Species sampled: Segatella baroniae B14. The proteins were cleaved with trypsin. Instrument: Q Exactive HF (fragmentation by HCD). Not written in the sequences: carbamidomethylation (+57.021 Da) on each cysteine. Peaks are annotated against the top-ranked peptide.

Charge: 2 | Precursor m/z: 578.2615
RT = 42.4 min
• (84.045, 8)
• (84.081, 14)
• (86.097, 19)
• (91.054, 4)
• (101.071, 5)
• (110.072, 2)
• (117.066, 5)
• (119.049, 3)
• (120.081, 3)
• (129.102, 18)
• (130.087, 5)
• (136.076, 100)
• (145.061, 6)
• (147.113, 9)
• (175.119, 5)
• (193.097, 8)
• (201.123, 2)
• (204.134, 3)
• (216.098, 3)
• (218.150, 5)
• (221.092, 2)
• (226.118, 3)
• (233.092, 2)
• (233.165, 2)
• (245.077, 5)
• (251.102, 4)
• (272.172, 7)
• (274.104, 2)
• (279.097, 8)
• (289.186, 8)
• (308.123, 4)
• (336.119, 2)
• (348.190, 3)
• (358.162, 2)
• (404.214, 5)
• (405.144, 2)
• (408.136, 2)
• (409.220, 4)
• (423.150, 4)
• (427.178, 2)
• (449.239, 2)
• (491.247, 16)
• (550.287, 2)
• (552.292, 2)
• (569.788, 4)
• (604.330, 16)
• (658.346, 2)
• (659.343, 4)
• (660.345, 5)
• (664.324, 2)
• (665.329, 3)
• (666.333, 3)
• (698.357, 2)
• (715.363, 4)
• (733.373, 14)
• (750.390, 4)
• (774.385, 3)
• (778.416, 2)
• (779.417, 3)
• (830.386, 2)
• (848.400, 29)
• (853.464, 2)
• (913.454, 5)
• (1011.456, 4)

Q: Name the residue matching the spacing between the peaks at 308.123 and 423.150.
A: A residue mass of 115.027, that of aspartate (D), matches the observed gap of 115.027.

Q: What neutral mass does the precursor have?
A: The calculation (m/z − 1.00728) × 2 returns 1154.508 Da.

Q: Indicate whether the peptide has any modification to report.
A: The answer is no.

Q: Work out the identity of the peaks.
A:
mz,ion
147.113,y1
218.150,y2
289.186,y3
404.214,y4
491.247,y5
604.330,y6
733.373,y7
848.400,y8
1011.456,y9
145.061,b2
308.123,b3
423.150,b4
129.102,y1-H2O
130.087,y1-NH3
201.123,y2-NH3
715.363,y7-H2O
830.386,y8-H2O
405.144,b4-H2O
117.066,a2
193.097,GY-CO internal
221.092,GY internal
245.077,DE internal
251.102,YD-CO internal
274.104,SDA internal
279.097,YD internal
336.119,GYD internal
358.162,DEL internal
84.045,E-H2O immonium
84.081,K-NH3 immonium
86.097,L/I immonium
136.076,Y immonium

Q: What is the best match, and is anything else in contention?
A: SGYDELSDAAK (confidence 0.99)

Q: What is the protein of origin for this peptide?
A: Thioredoxin family protein (PBR_1067, D8DUP7), residues 227 to 237.

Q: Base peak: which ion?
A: m/z 136.076 is labelled Y immonium, which refers to the immonium ion of tyrosine.

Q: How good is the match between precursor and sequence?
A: The m/z should be 578.2619 in theory, so the error is -0.6 ppm.

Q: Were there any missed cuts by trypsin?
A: None were missed.